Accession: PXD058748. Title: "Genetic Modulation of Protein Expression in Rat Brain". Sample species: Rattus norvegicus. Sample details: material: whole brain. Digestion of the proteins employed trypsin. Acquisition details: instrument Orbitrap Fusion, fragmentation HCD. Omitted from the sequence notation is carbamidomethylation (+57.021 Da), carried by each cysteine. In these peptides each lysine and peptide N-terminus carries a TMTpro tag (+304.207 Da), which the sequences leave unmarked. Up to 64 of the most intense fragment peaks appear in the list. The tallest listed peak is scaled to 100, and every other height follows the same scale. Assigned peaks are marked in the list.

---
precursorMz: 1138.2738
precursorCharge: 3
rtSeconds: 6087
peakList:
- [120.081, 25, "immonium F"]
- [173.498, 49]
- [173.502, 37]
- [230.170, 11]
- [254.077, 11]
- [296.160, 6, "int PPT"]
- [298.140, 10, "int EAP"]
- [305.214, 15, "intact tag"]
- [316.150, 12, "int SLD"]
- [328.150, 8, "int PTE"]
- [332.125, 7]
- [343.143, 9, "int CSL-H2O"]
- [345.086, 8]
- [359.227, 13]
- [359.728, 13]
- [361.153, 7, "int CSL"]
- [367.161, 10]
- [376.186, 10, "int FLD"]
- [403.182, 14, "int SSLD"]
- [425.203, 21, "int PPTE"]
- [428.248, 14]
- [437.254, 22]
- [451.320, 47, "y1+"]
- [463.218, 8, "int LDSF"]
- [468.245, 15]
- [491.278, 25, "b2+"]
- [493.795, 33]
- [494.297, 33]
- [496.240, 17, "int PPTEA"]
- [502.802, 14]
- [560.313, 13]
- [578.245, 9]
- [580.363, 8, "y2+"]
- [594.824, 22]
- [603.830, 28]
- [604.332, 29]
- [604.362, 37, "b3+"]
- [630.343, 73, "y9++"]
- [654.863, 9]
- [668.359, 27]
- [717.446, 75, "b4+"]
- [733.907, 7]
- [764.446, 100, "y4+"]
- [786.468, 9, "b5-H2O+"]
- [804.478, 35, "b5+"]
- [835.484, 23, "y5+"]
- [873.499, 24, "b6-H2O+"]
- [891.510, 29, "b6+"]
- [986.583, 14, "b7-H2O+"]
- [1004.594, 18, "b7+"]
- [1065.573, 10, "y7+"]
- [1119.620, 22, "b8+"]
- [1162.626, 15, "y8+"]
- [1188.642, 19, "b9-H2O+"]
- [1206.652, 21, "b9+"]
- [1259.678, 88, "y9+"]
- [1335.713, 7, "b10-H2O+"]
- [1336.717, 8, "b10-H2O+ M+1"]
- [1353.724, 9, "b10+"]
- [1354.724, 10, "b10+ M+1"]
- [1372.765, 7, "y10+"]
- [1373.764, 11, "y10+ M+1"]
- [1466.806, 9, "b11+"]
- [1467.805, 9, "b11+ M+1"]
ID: GELLSSLDSFLDCSLVLPPTEAPSEK (0.99)
Mods: only the fixed ones | Calculated monoisotopic mass: 3411.7980 Da | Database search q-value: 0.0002 | Precursor neutral mass: 3411.800 Da